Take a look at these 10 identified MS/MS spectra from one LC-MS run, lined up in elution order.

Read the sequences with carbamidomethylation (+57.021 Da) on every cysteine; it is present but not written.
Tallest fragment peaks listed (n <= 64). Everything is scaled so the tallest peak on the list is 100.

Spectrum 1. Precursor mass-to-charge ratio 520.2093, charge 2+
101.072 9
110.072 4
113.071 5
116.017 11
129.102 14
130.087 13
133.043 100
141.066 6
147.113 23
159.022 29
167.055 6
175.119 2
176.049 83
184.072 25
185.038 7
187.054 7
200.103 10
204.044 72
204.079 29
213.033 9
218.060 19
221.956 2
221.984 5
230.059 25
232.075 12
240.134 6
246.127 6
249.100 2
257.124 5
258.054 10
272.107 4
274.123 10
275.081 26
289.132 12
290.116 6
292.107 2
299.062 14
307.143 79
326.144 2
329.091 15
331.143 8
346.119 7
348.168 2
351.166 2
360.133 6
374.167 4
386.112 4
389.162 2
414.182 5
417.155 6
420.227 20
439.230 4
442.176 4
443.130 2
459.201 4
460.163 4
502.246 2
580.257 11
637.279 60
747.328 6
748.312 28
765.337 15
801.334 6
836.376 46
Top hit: (carb)-CAQGCICK
Conf.: 99%
Backbone bonds with an ion: 7 of 7
Residues whose order the peaks leave open: none
Peaks accounted for: 147.113 y1 +K, 307.143 y2 +C, 420.227 y3 +I, 580.257 y4 +C, 637.279 y5 +G, 765.337 y6 +Q, 836.376 y7 +A, 204.044 b1 +(carb)-C, 275.081 b2 +A, 460.163 b4 +QG, 129.102 y1-H2O, 130.087 y1-NH3, 289.132 y2-H2O, 290.116 y2-NH3, 748.312 y6-NH3, 386.112 b3-NH3, 443.130 b4-NH3, 176.049 a1, 200.103 internal AQ, 218.060 internal GC, 246.127 internal CI-CO, 257.124 internal AQG, 274.123 internal CI, 331.143 internal GCI, 346.119 internal QGC, 417.155 internal AQGC, 459.201 internal QGCI, 101.072 Imm-Q, 133.043 Imm-C(cam)

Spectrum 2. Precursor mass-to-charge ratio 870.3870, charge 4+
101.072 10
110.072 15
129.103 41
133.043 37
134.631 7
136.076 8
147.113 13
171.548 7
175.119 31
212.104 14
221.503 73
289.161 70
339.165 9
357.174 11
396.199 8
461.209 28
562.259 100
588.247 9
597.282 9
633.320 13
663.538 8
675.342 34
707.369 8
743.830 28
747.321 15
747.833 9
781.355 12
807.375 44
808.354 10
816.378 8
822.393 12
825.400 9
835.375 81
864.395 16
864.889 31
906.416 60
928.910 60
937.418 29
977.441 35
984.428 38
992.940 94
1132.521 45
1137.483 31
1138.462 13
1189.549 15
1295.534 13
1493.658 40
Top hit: KAAEAHVDAHYYEQNEQPTGTCAACITGDNR isolated at M+1
Conf.: 90%
Backbone bonds with an ion: 15 of 30
Residues whose order the peaks leave open: K1-Y11, Y12-Q14, P18-T19, G20-T21, G28-D29
Peaks accounted for: 175.119 y1 +R, 289.161 y2 +N, 461.209 y4 +GD, 562.259 y5 +T, 675.342 y6 +I, 835.375 y7 +C, 906.416 y8 +A, 977.441 y9 +A, 1137.483 y10 +C, 1295.534 y12 +GT, 1493.658 y14 +PT, 747.321 y14++, 597.282 b11++, 807.375 b14++ +YEQ, 864.395 b15++ +N, 928.910 b16++ +E, 992.940 b17++ +Q, 984.428 b17-NH3++, 357.174 internal PTGT, 588.247 internal PTGTCA, 101.072 Imm-Q, 110.072 Imm-H, 133.043 Imm-C(cam), 136.076 Imm-Y, 864.889 b15++ isotope

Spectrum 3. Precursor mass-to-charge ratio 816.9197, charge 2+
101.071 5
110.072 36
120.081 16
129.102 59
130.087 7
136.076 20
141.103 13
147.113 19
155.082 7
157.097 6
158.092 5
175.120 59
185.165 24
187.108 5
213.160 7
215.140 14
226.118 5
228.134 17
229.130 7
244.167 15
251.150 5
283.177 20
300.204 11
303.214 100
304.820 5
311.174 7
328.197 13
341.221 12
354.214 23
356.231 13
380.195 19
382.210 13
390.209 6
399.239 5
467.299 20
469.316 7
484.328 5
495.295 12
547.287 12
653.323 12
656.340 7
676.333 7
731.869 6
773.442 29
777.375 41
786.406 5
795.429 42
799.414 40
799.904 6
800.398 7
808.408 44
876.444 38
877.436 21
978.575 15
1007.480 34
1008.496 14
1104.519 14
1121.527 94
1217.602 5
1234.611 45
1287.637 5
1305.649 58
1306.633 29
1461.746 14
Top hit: (carb)-KGVAINMVTEEDKR
Conf.: 99%
Backbone bonds with an ion: 12 of 13
Residues whose order the peaks leave open: E11-D12
Peaks accounted for: 175.120 y1 +R, 303.214 y2 +K, 547.287 y4 +ED, 676.333 y5 +E, 777.375 y6 +T, 876.444 y7 +V, 1007.480 y8 +M, 1121.527 y9 +N, 1234.611 y10 +I, 1305.649 y11 +A, 653.323 y11++, 1461.746 y13 +GV, 229.130 b2 +(carb)-KG, 328.197 b3 +V, 399.239 b4 +A, 158.092 y1-NH3, 1287.637 y11-H2O, 311.174 b3-NH3, 382.210 b4-NH3, 495.295 b5-NH3, 300.204 a3, 808.408 p-NH3++, 129.102 internal GV-CO, 157.097 internal GV, 228.134 internal IN, 341.221 internal GVAI

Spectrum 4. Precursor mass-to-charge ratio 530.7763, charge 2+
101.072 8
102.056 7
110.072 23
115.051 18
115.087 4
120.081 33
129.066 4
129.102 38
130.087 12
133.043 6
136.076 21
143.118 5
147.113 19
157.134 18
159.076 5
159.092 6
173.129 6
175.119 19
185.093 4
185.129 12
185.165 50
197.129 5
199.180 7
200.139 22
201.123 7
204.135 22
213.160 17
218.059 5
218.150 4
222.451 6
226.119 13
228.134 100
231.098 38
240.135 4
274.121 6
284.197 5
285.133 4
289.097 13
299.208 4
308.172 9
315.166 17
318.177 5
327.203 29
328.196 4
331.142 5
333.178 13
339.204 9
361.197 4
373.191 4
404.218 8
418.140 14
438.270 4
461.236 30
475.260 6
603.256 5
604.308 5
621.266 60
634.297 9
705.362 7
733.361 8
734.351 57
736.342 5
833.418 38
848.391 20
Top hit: (carb)-AIVICGAEGK
Conf.: 99%
Backbone bonds with an ion: 9 of 9
Residues whose order the peaks leave open: none
Peaks accounted for: 147.113 y1 +K, 204.135 y2 +G, 333.178 y3 +E, 404.218 y4 +A, 461.236 y5 +G, 621.266 y6 +C, 734.351 y7 +I, 833.418 y8 +V, 115.051 b1 +(carb)-A, 228.134 b2 +I, 327.203 b3 +V, 129.102 y1-H2O, 130.087 y1-NH3, 315.166 y3-H2O, 603.256 y6-H2O, 200.139 a2, 299.208 a3, 101.072 internal GA-CO, 129.066 internal GA, 185.165 internal IV-CO, 213.160 internal IV, 218.059 internal CG, 274.121 internal IC, 289.097 internal CGA, 331.142 internal ICG, 373.191 internal VIC, 418.140 internal CGAE, 102.056 Imm-E, 133.043 Imm-C(cam)

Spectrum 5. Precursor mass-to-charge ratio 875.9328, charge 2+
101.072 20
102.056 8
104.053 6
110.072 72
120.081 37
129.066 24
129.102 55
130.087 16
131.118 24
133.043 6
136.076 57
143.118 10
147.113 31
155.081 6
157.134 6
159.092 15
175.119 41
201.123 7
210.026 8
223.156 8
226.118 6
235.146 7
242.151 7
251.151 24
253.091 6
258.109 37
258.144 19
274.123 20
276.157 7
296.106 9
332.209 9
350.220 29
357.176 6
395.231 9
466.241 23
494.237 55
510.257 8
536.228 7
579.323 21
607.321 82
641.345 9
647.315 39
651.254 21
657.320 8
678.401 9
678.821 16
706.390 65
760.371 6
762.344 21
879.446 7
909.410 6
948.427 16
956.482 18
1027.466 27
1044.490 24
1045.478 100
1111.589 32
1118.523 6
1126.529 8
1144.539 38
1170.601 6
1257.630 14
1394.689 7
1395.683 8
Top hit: GAEVHLVPWN(deam)HDFTK
Conf.: 99%
Backbone bonds with an ion: 12 of 14
Residues whose order the peaks leave open: G1-A2, F13-T14
Peaks accounted for: 147.113 y1 +K, 395.231 y3 +FT, 510.257 y4 +D, 647.315 y5 +H, 762.344 y6 +N(deam), 948.427 y7 +W, 1045.478 y8 +P, 1144.539 y9 +V, 1257.630 y10 +L, 1394.689 y11 +H, 129.066 b2 +GA, 258.109 b3 +E, 357.176 b4 +V, 494.237 b5 +H, 607.321 b6 +L, 706.390 b7 +V, 678.821 b12++, 129.102 y1-H2O, 130.087 y1-NH3, 1027.466 y8-H2O, 1126.529 y9-H2O, 101.072 a2, 466.241 a5, 579.323 a6, 223.156 internal HL-CO, 251.151 internal HL, 253.091 internal N(deam)H, 350.220 internal VHL, 536.228 internal PWN(deam)H, 651.254 internal PWN(deam)HD, 102.056 Imm-E, 110.072 Imm-H, 120.081 Imm-F, 159.092 Imm-W, 1395.683 y11 isotope

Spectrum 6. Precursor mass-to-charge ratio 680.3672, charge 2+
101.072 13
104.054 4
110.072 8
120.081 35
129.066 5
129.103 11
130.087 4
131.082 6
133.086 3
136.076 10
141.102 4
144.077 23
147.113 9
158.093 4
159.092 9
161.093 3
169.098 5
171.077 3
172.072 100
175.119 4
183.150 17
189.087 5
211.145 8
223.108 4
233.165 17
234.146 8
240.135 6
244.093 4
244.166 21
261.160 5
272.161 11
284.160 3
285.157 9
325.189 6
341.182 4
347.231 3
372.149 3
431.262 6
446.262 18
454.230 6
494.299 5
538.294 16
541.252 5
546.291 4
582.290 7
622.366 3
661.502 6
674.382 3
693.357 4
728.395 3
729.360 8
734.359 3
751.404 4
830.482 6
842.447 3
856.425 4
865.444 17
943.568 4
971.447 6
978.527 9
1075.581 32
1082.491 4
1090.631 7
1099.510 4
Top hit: (carb)-QIPLNEQFLSK
Conf.: 99%
Backbone bonds with an ion: 9 of 10
Residues whose order the peaks leave open: E6-Q7
Peaks accounted for: 147.113 y1 +K, 234.146 y2 +S, 347.231 y3 +L, 494.299 y4 +F, 751.404 y6 +EQ, 865.444 y7 +N, 978.527 y8 +L, 1075.581 y9 +P, 538.294 y9++, 172.072 b1 +(carb)-Q, 285.157 b2 +I, 129.103 y1-H2O, 130.087 y1-NH3, 144.077 a1, 183.150 internal IP-CO, 211.145 internal IP, 233.165 internal FL-CO, 244.093 internal NE, 261.160 internal FL, 325.189 internal PLN, 454.230 internal PLNE, 582.290 internal PLNEQ, 729.360 internal PLNEQF, 101.072 Imm-Q, 120.081 Imm-F

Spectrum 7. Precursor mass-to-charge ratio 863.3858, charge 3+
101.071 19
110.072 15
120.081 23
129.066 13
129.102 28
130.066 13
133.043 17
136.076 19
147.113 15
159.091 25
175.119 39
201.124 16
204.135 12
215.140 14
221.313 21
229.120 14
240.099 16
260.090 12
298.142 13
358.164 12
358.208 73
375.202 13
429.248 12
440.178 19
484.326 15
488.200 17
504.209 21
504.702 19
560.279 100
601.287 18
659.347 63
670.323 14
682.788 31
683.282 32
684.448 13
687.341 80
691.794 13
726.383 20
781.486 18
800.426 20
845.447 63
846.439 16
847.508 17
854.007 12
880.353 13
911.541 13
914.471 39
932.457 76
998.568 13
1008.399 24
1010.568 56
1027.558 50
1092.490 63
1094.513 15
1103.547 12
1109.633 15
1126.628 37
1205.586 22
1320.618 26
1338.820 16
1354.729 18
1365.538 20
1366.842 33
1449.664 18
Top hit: QQNTCHQQLEDLCSWVGQAER isolated at M+1
Conf.: 90%
Backbone bonds with an ion: 9 of 20
Residues whose order the peaks leave open: Q1-L9, S14-W15, G17-Q18, A19-E20
Peaks accounted for: 175.119 y1 +R, 375.202 y3 +AE, 560.279 y5 +GQ, 659.347 y6 +V, 932.457 y8 +SW, 1092.490 y9 +C, 1205.586 y10 +L, 1320.618 y11 +D, 1449.664 y12 +E, 691.794 b11++, 240.099 b2-NH3, 880.353 b7-NH3, 440.178 b7-H2O++, 1008.399 b8-NH3, 504.209 b8-H2O++, 504.702 b8-NH3++, 1365.538 b11-NH3, 682.788 b11-H2O++, 683.282 b11-NH3++, 101.071 a1, 201.124 internal DL-CO, 229.120 internal DL, 358.164 internal LED, 110.072 Imm-H, 133.043 Imm-C(cam), 159.091 Imm-W

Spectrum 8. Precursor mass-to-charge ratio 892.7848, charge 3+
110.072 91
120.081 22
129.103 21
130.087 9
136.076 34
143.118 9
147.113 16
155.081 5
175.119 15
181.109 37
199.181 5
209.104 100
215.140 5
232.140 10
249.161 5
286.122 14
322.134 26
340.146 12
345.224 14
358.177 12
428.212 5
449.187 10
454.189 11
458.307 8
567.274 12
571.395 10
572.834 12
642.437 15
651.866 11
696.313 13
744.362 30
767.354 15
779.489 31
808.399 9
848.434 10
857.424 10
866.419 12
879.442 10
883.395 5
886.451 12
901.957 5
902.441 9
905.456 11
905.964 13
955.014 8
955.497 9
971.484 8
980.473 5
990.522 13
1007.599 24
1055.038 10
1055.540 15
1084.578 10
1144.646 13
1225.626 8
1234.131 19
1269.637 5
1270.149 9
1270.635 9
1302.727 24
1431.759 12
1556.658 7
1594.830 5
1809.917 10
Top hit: HAMNLEAVNTYEGTHDIHALILGR isolated at M+1
Conf.: 90%
Backbone bonds with an ion: 21 of 23
Residues whose order the peaks leave open: G13-T14, D16-I17
Peaks accounted for: 175.119 y1 +R, 232.140 y2 +G, 345.224 y3 +L, 458.307 y4 +I, 571.395 y5 +L, 642.437 y6 +A, 779.489 y7 +H, 1007.599 y9 +DI, 1144.646 y10 +H, 572.834 y10++, 1302.727 y12 +GT, 651.866 y12++, 1431.759 y13 +E, 1594.830 y14 +Y, 848.434 y15++ +T, 1809.917 y16 +N, 905.456 y16++, 955.014 y17++ +V, 990.522 y18++ +A, 1055.038 y19++ +E, 1234.131 y22++ +MNL, 1269.637 y23++ +A, 209.104 b2 +HA, 340.146 b3 +M, 454.189 b4 +N, 567.274 b5 +L, 696.313 b6 +E, 767.354 b7 +A, 866.419 b8 +V, 980.473 b9 +N, 1225.626 y22-NH3++, 322.134 b3-H2O, 883.395 b16-H2O++, 181.109 a2, 886.451 p-H2O+++, 428.212 internal NLEA, 110.072 Imm-H, 136.076 Imm-Y, 905.964 y16++ isotope, 1055.540 y19++ isotope, 1270.149 y23++ isotope

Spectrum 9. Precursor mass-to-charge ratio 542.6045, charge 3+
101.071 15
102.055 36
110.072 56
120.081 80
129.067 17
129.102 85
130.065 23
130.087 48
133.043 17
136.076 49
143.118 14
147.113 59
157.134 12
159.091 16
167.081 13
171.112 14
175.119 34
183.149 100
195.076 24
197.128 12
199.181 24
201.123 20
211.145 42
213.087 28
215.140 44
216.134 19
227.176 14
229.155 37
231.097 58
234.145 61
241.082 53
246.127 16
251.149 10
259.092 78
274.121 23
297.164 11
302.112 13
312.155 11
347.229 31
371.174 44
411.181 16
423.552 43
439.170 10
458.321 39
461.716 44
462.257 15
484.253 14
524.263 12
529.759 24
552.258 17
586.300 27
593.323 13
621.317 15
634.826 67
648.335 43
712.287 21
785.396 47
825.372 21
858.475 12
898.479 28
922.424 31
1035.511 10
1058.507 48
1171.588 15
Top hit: EEVPLCIHWDISK
Conf.: 99%
Backbone bonds with an ion: 11 of 12
Residues whose order the peaks leave open: none
Peaks accounted for: 147.113 y1 +K, 234.145 y2 +S, 347.229 y3 +I, 462.257 y4 +D, 648.335 y5 +W, 785.396 y6 +H, 898.479 y7 +I, 1058.507 y8 +C, 529.759 y8++, 1171.588 y9 +L, 586.300 y9++, 634.826 y10++ +P, 423.552 y10+++, 259.092 b2 +EE, 129.102 y1-H2O, 130.087 y1-NH3, 216.134 y2-H2O, 241.082 b2-H2O, 102.055 a1, 231.097 a2, 183.149 internal PL-CO, 197.128 internal VP, 201.123 internal IS, 211.145 internal PL, 246.127 internal LC-CO, 251.149 internal IH, 274.121 internal LC, 302.112 internal WD, 371.174 internal PLC, 411.181 internal CIH, 439.170 internal HWD, 524.263 internal LCIH, 552.258 internal IHWD, 621.317 internal PLCIH, 110.072 Imm-H, 133.043 Imm-C(cam), 159.091 Imm-W

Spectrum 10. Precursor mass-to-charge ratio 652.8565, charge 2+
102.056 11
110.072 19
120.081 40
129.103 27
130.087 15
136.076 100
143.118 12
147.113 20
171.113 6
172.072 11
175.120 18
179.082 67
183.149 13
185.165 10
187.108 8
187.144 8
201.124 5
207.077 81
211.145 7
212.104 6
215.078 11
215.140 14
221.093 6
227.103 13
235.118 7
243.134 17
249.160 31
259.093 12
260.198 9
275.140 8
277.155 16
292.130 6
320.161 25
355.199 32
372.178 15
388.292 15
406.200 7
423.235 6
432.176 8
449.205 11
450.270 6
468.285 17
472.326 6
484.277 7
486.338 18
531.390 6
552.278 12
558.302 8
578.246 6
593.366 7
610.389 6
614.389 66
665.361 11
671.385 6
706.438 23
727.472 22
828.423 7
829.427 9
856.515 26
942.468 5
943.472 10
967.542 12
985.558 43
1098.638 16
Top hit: (carb)-YLEELPEKLK
Conf.: 99%
Backbone bonds with an ion: 8 of 9
Residues whose order the peaks leave open: P6-E7
Peaks accounted for: 147.113 y1 +K, 260.198 y2 +L, 388.292 y3 +K, 614.389 y5 +PE, 727.472 y6 +L, 856.515 y7 +E, 985.558 y8 +E, 1098.638 y9 +L, 207.077 b1 +(carb)-Y, 320.161 b2 +L, 449.205 b3 +E, 578.246 b4 +E, 129.103 y1-H2O, 130.087 y1-NH3, 967.542 y8-H2O, 484.277 y8-H2O++, 179.082 a1, 183.149 internal LP-CO, 211.145 internal LP, 215.140 internal LE-CO, 227.103 internal PE, 243.134 internal LE, 259.093 internal EE, 355.199 internal PEK, 372.178 internal LEE, 468.285 internal LPEK, 102.056 Imm-E, 136.076 Imm-Y

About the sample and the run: Material from Homo sapiens was analysed. Conditions of this sample: material: liver tissue; method: LC-MS/MS, Q Exactive HF. Enzyme used for proteolysis: trypsin. MS2 fragmentation method: HCD.